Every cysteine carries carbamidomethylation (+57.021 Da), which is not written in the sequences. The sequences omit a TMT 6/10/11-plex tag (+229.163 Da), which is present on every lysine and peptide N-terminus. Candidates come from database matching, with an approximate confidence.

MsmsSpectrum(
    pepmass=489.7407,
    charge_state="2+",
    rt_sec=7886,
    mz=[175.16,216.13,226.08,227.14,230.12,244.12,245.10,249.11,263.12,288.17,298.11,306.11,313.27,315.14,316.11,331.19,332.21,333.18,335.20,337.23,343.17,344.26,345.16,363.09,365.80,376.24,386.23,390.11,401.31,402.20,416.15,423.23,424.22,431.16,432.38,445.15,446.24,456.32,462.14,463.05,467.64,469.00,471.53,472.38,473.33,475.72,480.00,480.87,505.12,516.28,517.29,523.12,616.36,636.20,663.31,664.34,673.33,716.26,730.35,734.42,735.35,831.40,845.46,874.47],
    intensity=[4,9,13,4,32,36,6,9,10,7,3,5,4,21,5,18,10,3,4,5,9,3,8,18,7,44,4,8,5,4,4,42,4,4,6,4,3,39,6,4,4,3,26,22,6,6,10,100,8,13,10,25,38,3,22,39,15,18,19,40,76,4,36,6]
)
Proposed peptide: ILCGGDD (confidence 0.99)
Formula: C37[13C]4H68N9[15N]O15S
Precursor mass error: -2.3 ppm
Cleavages seen: 6 of 6
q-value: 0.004
Order taken from the database: none
Fragment matches:
249.11: y2
306.11: y3
315.14: a1
343.17: b1
345.16: y4-H2O
363.09: y4
456.32: b2
480.87: precursor-H2O^2+
505.12: y5-H2O
523.12: y5
616.36: b3
636.20: y6
673.33: b4
730.35: b5
845.46: b6

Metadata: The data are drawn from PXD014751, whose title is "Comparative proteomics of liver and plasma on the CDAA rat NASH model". The sample under study is from Rattus norvegicus. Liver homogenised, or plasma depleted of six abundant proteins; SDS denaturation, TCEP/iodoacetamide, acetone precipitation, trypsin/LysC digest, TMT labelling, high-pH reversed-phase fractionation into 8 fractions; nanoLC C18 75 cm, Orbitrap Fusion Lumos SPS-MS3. Conditions of this sample: strain: Han Wistar (RjHan:WI); time: 12 weeks on diet; diet: CDAA and CSAA animals mixed in one TMT plex. Cleaved with trypsin. MS/MS on Orbitrap Fusion Lumos, fragmentation by CID. Expect fragment mass errors of up to 0.5 m/z.